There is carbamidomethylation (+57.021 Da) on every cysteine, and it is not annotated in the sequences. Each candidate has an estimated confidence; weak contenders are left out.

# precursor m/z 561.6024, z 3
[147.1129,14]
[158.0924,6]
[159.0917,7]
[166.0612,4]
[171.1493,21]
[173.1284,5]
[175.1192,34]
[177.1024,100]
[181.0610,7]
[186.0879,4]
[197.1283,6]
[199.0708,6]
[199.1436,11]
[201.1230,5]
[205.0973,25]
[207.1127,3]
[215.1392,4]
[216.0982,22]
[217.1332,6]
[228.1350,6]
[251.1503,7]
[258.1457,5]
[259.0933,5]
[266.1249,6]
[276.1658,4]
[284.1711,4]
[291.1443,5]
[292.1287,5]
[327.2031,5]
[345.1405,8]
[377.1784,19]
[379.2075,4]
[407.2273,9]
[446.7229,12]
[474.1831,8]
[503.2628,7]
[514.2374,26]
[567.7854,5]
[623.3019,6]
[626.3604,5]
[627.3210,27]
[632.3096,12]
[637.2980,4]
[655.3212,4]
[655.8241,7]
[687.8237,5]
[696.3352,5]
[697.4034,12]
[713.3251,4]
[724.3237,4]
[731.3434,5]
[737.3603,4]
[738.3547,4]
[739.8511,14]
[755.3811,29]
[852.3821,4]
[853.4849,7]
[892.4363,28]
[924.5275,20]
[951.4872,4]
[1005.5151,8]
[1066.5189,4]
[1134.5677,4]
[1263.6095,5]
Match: GFSQEEIHQLHSDR (very high, 99%)
Modifications: none
Elemental formula: C71H107N23O25
Theoretical neutral mass: 1681.7808 Da
Intensity explained: 67%
Bonds covered: 11 of 13
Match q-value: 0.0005
Neutral mass: 1681.785 Da
Specificity: one end was not made by the enzyme
Ion assignments: 175.12 y1+; 377.18 y3+; 514.24 y4+; 627.32 y5+; 755.38 y6+; 892.44 y7+; 446.72 y7++; 1005.52 y8+; 503.26 y8++; 1134.57 y9+; 567.79 y9++; 1263.61 y10+; 632.31 y10++; 696.34 y11++; 739.85 y12++; 205.10 b2+; 292.13 b3+; 158.09 y1-NH3+; 737.36 y6-H2O+; 738.35 y6-NH3+; 623.30 y10-H2O++; 687.82 y11-NH3++; 731.34 y12-NH3++; 177.10 a2+; 216.10 internal SQ; 251.15 internal IH; 259.09 internal EE; 266.12 internal HQ; 345.14 internal SQE; 379.21 internal IHQ; 474.18 internal SQEE

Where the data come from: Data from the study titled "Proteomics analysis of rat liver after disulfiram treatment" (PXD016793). Sample from Rattus norvegicus. Recorded for this sample: strain: Sprague-Dawley; material: liver; treatment: disulfiram; dose: 100 mg/kg body weight; medium: standard diet; time: 12 weeks. The peptides result from digestion with trypsin. Fragment spectra were generated by HCD and measured on Q Exactive.